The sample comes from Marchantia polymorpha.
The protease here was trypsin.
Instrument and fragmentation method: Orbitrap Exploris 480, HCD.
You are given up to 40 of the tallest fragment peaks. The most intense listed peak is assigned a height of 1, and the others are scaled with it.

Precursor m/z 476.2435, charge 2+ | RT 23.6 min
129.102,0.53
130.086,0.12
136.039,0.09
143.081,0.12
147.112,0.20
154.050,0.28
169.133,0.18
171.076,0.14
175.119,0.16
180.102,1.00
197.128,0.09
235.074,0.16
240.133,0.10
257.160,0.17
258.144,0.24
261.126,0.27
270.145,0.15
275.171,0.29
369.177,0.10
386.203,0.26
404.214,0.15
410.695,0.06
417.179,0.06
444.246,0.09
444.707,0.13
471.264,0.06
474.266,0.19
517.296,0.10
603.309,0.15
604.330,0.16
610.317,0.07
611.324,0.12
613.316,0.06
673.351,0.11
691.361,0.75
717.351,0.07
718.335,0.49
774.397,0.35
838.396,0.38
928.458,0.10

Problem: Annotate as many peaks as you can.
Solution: y1-18 129.102; y1-17 130.086; y1 147.112; b2-64 197.128; y2-18 257.160; y2-17 258.144; b2 261.126; y2 275.171; y3-18 386.203; y3 404.214; y7-18(2+) 410.695; b4-18 417.179; p-64(2+) 444.246; y4 517.296; y5 604.330; b6-64 613.316; y6-18 673.351; y6 691.361; y7-64 774.397; y7 838.396

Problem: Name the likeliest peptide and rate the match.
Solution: IM(+15.99)SSIEQK, 0.99

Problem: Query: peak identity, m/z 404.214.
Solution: m/z 404.214 = y3; the last 3 residues (EQK), charge 1+.

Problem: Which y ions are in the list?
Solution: y1, y2, y3, y4, y5, y6 and y7.